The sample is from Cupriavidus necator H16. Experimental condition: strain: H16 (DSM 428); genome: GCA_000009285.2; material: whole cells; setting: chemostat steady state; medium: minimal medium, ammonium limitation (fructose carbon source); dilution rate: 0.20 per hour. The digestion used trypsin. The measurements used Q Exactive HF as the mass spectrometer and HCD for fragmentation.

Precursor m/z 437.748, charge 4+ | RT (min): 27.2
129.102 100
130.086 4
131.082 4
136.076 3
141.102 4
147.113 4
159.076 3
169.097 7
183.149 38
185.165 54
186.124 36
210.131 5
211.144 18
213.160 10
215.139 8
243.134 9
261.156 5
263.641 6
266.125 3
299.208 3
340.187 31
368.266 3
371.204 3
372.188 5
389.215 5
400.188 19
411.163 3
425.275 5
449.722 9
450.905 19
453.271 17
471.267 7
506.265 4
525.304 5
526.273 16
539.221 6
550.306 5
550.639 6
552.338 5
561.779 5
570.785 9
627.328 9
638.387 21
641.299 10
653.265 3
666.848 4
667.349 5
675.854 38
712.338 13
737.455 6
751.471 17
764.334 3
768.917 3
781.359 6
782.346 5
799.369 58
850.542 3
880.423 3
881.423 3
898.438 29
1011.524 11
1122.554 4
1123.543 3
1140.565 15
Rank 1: VLGKPIEIVSADHQNK
Match confidence: high
Intensity explained: 88% | Bonds covered: 14 of 15 | Organism: Cupriavidus necator | Measured neutral mass: 1746.963 Da
Peak assignments: 129.102 is y1-H2O | 130.086 is y1-NH3 | 131.082 is y2^2+ | 147.113 is y1 | 159.076 is internal SA | 183.149 is internal PI-CO | 185.165 is a2 | 186.124 is internal GK | 211.144 is internal PI | 213.160 is b2 | 215.139 is internal IE-CO | 243.134 is internal IE | 261.156 is y2 | 263.641 is y4^2+ | 266.125 is internal HQ | 299.208 is internal LGK | 340.187 is internal PIE | 371.204 is y3-H2O | 372.188 is y3-NH3 | 389.215 is y3 | 400.188 is y7^2+ | 411.163 is internal SADH | 449.722 is y8^2+ | 450.905 is y12^3+ | 453.271 is internal PIEI | 506.265 is y9^2+ | 526.273 is y4 | 550.306 is y15^3+ | 550.639 is y15^3+ M+1 | 552.338 is internal PIEIV | 561.779 is y10-H2O^2+ | 570.785 is y10^2+ | 627.328 is y11^2+ | 641.299 is y5 | 666.848 is y12-H2O^2+ | 667.349 is y12-H2O^2+ M+1 | 675.854 is y12^2+ | 712.338 is y6 | 737.455 is b7 | 781.359 is y7-H2O | 782.346 is y7-NH3 | 799.369 is y7 | 850.542 is b8 | 880.423 is y8-H2O | 881.423 is y8-H2O M+1 | 898.438 is y8 | 1011.524 is y9 | 1122.554 is y10-H2O | 1123.543 is y10-NH3 | 1140.565 is y10